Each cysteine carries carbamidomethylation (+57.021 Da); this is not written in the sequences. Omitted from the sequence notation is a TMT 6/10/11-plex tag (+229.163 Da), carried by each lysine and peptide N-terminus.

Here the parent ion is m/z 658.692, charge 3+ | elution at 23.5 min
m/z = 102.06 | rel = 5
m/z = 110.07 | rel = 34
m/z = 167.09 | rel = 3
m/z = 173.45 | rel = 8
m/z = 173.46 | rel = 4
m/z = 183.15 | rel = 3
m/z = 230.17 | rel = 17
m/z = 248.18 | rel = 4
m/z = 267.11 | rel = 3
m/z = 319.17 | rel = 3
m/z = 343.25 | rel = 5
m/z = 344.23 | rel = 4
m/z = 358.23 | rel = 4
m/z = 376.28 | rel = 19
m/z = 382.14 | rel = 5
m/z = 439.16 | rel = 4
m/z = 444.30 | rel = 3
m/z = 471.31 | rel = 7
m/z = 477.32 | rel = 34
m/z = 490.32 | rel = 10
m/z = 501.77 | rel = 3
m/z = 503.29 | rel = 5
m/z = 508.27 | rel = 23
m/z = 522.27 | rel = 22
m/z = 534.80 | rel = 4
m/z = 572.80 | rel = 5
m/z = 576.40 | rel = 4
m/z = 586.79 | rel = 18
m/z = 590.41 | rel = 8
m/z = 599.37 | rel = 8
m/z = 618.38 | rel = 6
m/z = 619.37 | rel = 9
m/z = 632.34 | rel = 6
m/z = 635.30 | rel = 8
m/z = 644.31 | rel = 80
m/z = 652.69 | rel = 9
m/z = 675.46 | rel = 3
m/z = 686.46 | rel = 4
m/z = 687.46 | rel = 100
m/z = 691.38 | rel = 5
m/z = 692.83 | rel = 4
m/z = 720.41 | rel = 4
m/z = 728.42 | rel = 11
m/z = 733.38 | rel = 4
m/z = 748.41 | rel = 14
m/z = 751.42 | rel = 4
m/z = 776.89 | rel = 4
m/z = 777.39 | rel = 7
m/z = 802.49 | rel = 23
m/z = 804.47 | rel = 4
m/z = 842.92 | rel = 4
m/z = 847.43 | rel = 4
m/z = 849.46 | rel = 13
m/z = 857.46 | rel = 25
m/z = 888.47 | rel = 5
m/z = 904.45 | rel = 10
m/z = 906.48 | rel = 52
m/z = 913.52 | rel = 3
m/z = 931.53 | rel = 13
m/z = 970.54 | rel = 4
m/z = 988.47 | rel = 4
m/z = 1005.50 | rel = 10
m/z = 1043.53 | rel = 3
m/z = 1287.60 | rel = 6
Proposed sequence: LFEETGHEDPITK
Match probability: 99%
Runners-up: none
Mods: only the fixed ones
Calculated monoisotopic mass: 1973.0512 Da
Cleavages seen: 12 of 12
From protein: Prolyl endopeptidase-like (PREPL, Q4J6C6)
Position in protein: 427-439
Neutral mass: 1973.054 Da
Residues whose order the peaks leave open: none
Ion assignments: immonium E = 102.06, immonium H = 110.07, whole tag = 230.17, internal HE = 267.11, b1 = 343.25, y4++ = 344.23, y1 = 376.28, internal HED = 382.14, internal GHED = 439.16, y2 = 477.32, b2 = 490.32, b7++ = 522.27, y7++ = 534.80, b8++ = 586.79, y3 = 590.41, b3 = 619.37, b9-H2O++ = 635.30, b9++ = 644.31, precursor-H2O+++ = 652.69, y4 = 687.46, b10++ = 692.83, a4 = 720.41, b4 = 748.41, y5 = 802.49, b5 = 849.46, b6-H2O = 888.47, b6 = 906.48, y6-H2O = 913.52, y6 = 931.53, b7 = 1043.53, b9 = 1287.60

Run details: The specimen is from Homo sapiens. Sample conditions: material: sperm from semen; clinical group: normal. The peptides come from proteins digested with trypsin. Acquisition details: instrument Orbitrap Fusion, fragmentation HCD.